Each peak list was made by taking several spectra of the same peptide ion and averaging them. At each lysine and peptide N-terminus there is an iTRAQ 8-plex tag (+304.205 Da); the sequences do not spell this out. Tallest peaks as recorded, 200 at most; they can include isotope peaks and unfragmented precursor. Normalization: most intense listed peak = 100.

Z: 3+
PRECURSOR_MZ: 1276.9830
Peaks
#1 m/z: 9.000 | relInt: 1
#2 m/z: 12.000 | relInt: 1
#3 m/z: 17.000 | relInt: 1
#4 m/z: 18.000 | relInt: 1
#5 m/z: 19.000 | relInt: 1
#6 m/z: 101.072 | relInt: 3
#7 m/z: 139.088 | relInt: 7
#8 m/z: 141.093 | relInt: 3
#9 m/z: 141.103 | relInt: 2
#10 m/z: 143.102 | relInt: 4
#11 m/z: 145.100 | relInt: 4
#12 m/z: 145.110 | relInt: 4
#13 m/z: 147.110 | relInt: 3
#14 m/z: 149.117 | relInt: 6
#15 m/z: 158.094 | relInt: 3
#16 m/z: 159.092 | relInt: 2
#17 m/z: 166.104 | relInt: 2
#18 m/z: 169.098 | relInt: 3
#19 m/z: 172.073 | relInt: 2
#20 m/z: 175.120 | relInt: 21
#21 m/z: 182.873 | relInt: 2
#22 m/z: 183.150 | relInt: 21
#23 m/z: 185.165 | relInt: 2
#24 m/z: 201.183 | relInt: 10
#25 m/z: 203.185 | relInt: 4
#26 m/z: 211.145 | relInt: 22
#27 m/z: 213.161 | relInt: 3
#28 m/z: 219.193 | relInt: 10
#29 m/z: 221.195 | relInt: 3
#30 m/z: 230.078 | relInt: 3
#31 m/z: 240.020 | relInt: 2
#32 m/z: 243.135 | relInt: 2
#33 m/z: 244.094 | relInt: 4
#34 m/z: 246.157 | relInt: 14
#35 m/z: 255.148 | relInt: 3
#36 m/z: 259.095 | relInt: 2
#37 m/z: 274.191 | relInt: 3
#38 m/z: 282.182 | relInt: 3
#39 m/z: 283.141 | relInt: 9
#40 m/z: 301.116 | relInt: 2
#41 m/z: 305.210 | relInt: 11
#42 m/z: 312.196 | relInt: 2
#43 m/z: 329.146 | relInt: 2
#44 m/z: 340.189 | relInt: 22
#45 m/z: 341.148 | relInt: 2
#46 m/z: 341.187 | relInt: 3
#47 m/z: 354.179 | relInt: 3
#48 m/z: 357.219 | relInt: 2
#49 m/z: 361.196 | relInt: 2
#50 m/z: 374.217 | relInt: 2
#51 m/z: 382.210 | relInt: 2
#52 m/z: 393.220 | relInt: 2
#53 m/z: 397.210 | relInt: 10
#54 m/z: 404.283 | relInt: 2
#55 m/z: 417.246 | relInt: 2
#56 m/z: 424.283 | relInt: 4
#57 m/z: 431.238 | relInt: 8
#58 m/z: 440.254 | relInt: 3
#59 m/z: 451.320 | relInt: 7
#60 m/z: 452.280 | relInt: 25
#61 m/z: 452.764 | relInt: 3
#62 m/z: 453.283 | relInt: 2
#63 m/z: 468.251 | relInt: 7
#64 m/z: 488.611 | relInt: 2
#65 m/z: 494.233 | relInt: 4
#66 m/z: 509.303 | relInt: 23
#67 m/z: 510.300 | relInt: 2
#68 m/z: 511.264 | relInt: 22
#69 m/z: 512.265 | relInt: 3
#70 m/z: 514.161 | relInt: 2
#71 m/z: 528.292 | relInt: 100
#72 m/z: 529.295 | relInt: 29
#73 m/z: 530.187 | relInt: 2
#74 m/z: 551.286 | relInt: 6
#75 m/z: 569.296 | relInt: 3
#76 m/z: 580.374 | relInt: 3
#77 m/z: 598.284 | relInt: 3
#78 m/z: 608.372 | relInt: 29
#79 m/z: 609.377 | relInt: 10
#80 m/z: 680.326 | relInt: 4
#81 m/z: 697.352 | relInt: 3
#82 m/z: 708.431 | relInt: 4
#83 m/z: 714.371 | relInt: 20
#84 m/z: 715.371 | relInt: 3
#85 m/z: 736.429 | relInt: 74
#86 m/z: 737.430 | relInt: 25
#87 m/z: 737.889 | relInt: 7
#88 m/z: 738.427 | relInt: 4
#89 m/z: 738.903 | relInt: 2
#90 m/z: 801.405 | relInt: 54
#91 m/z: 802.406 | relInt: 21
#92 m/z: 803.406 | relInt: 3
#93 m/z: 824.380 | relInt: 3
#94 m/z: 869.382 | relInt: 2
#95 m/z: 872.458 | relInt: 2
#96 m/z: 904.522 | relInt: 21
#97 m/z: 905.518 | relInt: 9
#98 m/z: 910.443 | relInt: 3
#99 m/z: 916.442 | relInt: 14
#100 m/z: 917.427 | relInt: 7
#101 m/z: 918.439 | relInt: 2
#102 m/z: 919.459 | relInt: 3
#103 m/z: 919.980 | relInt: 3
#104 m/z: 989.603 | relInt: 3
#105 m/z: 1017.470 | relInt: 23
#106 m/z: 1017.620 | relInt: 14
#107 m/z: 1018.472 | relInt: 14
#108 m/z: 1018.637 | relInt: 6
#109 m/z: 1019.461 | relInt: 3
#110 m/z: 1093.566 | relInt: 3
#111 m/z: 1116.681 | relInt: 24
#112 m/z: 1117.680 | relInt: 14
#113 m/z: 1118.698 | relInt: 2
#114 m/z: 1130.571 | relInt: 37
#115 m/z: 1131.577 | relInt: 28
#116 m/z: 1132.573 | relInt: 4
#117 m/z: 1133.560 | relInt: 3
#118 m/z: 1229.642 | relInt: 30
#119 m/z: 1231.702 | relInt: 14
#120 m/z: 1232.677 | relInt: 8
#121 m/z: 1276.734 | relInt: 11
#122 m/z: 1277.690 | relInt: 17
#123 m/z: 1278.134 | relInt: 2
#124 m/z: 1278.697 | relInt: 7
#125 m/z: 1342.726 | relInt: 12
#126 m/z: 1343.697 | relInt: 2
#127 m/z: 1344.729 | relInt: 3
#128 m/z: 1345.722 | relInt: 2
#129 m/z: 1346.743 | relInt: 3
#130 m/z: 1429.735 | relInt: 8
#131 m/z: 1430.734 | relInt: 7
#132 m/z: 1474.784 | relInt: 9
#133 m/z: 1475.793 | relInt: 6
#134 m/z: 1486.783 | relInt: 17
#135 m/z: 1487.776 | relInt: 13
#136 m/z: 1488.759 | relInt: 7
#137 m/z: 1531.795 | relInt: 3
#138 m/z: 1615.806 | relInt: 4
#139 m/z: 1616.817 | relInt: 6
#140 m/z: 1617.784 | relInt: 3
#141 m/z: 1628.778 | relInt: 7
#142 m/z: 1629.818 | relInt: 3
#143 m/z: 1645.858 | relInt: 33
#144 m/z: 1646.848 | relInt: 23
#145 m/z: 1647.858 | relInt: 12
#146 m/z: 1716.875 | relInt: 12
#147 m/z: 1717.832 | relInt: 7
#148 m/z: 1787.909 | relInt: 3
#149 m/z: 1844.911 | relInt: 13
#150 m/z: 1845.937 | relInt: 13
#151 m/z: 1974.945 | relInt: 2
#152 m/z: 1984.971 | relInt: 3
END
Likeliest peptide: FGVQPALVDNEGNPLEGATEGSLVITDSWPGQAR 99%
Mods: only the fixed ones | Calculated mass: 3827.9273 Da | Matched intensity: 83% | Cleavages seen: 29 of 33
Identified fragments: 101.072 [Imm-Q]; 141.103 [int PA-CO]; 158.094 [y1-NH3]; 159.092 [Imm-W]; 169.098 [int PA]; 172.073 [int GN]; 175.120 [y1]; 183.150 [int PL-CO]; 185.165 [int LV-CO]; 211.145 [int PL]; 213.161 [int LV]; 230.078 [int DN]; 243.135 [int LE]; 244.094 [int NE]; 246.157 [y2]; 282.182 [int PAL]; 283.141 [int PGQ]; 301.116 [int NEG]; 305.210 [tag ion]; 329.146 [int VDN]; 340.189 [int PLE]; 341.187 [int PLE 13C]; 354.179 [int PGQA]; 357.219 [int GSLV]; 374.217 [y3]; 382.210 [int GVQP]; 397.210 [int PLEG]; 424.283 [a1]; 431.238 [y4]; 452.280 [b1]; 453.283 [b1 13C]; 468.251 [int PLEGA]; 509.303 [b2]; 510.300 [b2 13C]; 511.264 [y5-NH3]; 512.265 [y5-NH3 13C]; 528.292 [y5]; 529.295 [y5 13C]; 569.296 [int PLEGAT]; 580.374 [a3]; 608.372 [b3]; 609.377 [b3 13C]; 697.352 [y6-NH3]; 708.431 [a4]; 714.371 [y6]; 715.371 [y6 13C]; 736.429 [b4]; 737.430 [b4 13C]; 738.427 [b4 13C2]; 801.405 [y7]; 802.406 [y7 13C]; 803.406 [y7 13C2]; 904.522 [b6]; 905.518 [b6 13C]; 916.442 [y8]; 989.603 [a7]; 1017.470 [y9]; 1017.620 [b7]; 1018.472 [y9 13C]; 1018.637 [b7 13C]; 1019.461 [y9 13C2]; 1116.681 [b8]; 1117.680 [b8 13C]; 1118.698 [b8 13C2]; 1130.571 [y10]; 1131.577 [y10 13C]; 1132.573 [y10 13C2]; 1133.560 [y10 13C3]; 1229.642 [y11]; 1231.702 [b9]; 1342.726 [y12]; 1429.735 [y13]; 1430.734 [y13 13C]; 1474.784 [b11]; 1475.793 [b11 13C]; 1486.783 [y14]; 1487.776 [y14 13C]; 1488.759 [y14 13C2]; 1531.795 [b12]; 1615.806 [y15]; 1616.817 [y15 13C]; 1645.858 [b13]; 1646.848 [b13 13C]; 1647.858 [b13 13C2]; 1716.875 [y16]; 1787.909 [y17]; 1844.911 [y18]; 1845.937 [y18 13C]

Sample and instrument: The sample was prepared from Escherichia coli. The experiment used HCD for fragmentation.